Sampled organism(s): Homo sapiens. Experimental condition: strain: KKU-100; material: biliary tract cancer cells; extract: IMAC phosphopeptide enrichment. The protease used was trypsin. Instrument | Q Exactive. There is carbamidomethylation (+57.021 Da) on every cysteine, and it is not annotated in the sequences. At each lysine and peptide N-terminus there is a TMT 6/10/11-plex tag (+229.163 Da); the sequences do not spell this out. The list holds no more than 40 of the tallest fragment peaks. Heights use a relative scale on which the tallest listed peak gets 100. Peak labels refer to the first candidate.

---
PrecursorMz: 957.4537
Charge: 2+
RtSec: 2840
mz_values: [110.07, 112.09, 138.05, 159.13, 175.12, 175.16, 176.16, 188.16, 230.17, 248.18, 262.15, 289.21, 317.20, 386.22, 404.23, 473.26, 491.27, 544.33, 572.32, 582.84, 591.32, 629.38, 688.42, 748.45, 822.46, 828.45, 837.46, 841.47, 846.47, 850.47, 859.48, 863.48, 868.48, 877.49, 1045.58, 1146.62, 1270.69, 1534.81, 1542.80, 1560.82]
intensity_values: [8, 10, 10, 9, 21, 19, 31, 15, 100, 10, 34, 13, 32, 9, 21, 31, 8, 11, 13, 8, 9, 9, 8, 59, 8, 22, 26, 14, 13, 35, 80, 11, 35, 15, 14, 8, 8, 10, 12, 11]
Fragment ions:
| m/z | ion |
|---|---|
| 112.09 | imm(R-NH3) |
| 175.12 | y1 |
| 230.17 | tag ion |
| 262.15 | y2 |
| 289.21 | a1 |
| 317.20 | b1 |
| 386.22 | b2-H2O |
| 404.23 | b2 |
| 473.26 | b3-H3PO4 |
| 572.32 | b4-H3PO4 |
| 748.45 | y4 |
| 863.48 | y5 |
| 1045.58 | y7-H3PO4 |
| 1146.62 | y8-H3PO4 |
Peptide: SSS[+79.9663]VTS[+79.9663]IDKESR [weak] or SSSVT[+79.9663]S[+79.9663]IDKESR [very weak]